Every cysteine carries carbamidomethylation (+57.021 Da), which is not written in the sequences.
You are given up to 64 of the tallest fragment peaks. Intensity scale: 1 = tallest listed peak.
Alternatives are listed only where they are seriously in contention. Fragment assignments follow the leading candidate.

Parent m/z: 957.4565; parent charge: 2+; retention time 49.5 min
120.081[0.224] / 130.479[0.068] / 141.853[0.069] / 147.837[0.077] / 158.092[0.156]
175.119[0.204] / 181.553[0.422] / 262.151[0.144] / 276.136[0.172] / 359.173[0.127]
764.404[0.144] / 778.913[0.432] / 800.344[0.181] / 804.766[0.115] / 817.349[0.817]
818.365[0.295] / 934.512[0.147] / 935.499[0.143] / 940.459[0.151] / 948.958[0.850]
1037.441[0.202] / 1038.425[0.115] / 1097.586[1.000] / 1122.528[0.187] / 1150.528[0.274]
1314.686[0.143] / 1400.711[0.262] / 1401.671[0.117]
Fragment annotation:
| m/z | ion |
|---|---|
| 175.119 | y1 +R |
| 262.151 | y2 +S |
| 764.404 | y6 |
| 934.512 | y8 +GI |
| 1097.586 | y9 +Y |
| 817.349 | b8 |
| 1037.441 | b10 +YG |
| 1150.528 | b11 +I |
| 359.173 | y3-NH3 |
| 818.365 | b15-NH3 2+ |
| 158.092 | a2 |
| 1122.528 | a11 |
| 948.958 | p-NH3 2+ |
| 276.136 | internal FQ |
| 120.081 | imm(F) |
First choice: NAGDRSTDYGIFQINSR, probability 90%
Mods: none
Mass error: -2.2 ppm
Cleavages seen: 6 of 16
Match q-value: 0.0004
Protein's organism: Homo sapiens
Neutral mass: 1912.898 Da
Order not shown by the fragments: N1-D8, F12-N15

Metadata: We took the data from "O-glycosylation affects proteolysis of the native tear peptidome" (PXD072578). organism=Homo sapiens. No enzymatic digestion preceded the measurement of these peptides. Recorded with HCD fragmentation (instrument: Orbitrap Eclipse).